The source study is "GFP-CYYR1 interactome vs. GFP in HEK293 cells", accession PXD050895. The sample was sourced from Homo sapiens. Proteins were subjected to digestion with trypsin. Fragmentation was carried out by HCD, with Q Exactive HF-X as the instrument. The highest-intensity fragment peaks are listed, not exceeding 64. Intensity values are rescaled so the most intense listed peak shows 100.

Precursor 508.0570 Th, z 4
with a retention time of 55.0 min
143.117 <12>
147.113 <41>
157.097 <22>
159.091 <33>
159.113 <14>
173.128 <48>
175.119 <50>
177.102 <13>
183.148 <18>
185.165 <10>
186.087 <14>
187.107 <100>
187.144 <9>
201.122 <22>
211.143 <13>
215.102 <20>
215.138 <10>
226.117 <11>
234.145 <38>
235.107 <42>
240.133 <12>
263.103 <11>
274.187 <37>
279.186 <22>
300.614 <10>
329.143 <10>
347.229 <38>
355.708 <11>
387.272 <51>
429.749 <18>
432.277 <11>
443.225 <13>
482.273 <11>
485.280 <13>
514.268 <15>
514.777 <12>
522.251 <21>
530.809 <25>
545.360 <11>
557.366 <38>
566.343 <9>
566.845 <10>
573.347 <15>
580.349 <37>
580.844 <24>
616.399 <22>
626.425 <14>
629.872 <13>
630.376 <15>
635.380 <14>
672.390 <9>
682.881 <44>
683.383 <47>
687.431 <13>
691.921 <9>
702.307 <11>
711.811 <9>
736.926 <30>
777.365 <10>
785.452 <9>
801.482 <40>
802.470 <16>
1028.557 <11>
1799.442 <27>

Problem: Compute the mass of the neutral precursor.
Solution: Multiplying (m/z − 1.00728) by 4 gives a neutral mass of 2028.199 Da.

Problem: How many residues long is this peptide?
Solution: Residue count: 18.

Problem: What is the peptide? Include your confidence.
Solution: LDKEKLPVHVVVDPILSK
Certainty: 0.99
Lower-ranked matches: nothing close

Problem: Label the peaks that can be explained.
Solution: y1 (147.11), y2 (234.15), y3 (347.23), y5 (557.37), y5 2+ (279.19), y6 (672.39), b9 2+ (530.81), b10 2+ (580.35), b11 2+ (629.87), b13 2+ (736.93), b14 2+ (785.45), b6-NH3 2+ (355.71), a2 (201.12), b11 2+ isotope (630.38)

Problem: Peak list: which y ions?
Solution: y1, y2, y3, y5 and y6.

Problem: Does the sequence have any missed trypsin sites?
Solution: Cleavage was missed after K3 and K5, for a total of 2.